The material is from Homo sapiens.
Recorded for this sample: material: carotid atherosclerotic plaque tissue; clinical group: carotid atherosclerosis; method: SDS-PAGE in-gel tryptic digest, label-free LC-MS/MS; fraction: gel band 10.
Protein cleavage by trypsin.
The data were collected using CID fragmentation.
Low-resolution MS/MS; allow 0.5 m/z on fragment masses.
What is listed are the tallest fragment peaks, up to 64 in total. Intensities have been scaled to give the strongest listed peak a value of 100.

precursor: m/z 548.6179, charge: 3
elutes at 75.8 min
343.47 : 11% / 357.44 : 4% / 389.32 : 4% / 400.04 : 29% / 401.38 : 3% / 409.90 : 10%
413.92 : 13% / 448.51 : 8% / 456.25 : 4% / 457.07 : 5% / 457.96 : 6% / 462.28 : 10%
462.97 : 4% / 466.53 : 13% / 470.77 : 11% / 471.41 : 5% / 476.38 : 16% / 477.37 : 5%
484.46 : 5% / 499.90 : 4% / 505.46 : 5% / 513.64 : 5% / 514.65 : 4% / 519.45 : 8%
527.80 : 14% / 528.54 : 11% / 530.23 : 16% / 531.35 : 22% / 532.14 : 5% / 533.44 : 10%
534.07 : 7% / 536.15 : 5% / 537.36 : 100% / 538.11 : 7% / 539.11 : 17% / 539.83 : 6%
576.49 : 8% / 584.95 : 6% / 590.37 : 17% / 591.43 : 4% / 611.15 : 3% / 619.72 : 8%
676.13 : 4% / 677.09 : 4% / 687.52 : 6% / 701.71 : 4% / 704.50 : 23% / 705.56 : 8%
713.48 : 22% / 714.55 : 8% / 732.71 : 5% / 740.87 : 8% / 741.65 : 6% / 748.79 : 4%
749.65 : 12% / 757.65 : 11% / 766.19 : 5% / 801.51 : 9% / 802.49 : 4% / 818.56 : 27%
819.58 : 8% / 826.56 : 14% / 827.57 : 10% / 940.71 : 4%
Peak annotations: 389.32 = y3, 409.90 = y7^2+, 413.92 = b6^2+, 466.53 = y8^2+, 470.77 = b7^2+, 476.38 = y4, 477.37 = y4 M+1, 527.80 = b8^2+, 584.95 = b9^2+, 590.37 = y5, 591.43 = y5 M+1, 704.50 = y6, 705.56 = y6 M+1, 713.48 = b5, 714.55 = b5 M+1, 749.65 = b12^2+, 801.51 = y7-NH3, 802.49 = y7-NH3 M+1, 818.56 = y7, 819.58 = y7 M+1, 826.56 = b6, 940.71 = b7
Rank 1: LEH(cam)LYLNNNSIEK
Reliability: toss-up
Runners-up: LE(cam)HLYLNNNSIEK [long shot]
Too few site-determining ions to place the modification firmly.